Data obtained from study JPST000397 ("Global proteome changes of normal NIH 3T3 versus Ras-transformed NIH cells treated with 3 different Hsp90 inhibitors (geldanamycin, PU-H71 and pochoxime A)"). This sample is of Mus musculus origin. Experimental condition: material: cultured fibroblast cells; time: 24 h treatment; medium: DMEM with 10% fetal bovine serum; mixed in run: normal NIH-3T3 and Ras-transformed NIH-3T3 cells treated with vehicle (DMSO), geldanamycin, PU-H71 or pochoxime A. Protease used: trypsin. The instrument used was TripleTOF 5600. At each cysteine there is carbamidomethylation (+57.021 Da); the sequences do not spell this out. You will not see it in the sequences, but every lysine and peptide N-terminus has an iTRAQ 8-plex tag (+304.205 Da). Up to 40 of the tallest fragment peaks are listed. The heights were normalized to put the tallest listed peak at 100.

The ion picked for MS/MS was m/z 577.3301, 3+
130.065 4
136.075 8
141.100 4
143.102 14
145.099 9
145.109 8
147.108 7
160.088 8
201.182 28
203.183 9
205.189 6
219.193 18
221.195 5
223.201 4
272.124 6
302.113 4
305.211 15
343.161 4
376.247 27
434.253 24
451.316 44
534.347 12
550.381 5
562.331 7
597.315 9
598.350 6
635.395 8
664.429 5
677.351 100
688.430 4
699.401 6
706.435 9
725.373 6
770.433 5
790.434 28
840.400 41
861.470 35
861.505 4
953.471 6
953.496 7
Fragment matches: y1 +K (451.316) | y2 +M[Oxidation] (598.350) | y3 +T (699.401) | y4 +A (770.433) | b1 +A (376.247) | b2 +W (562.331) | b3 +D (677.351) | b4 +I (790.434) | b5 +A (861.470) | y2-CH4SO (534.347) | y3-CH4SO (635.395) | y4-CH4SO (706.435) | internal-WD (302.113) | intact tag (305.211)
Peptide call: AWDIAVATM[Oxidation]K (0.99)
Modified residues: oxidation on M9
Chemical formula: C64[13C]14H128N18[15N]2O21S
Matched intensity: 55%
Taxon: Mus musculus
Order not fixed by the main ion series: none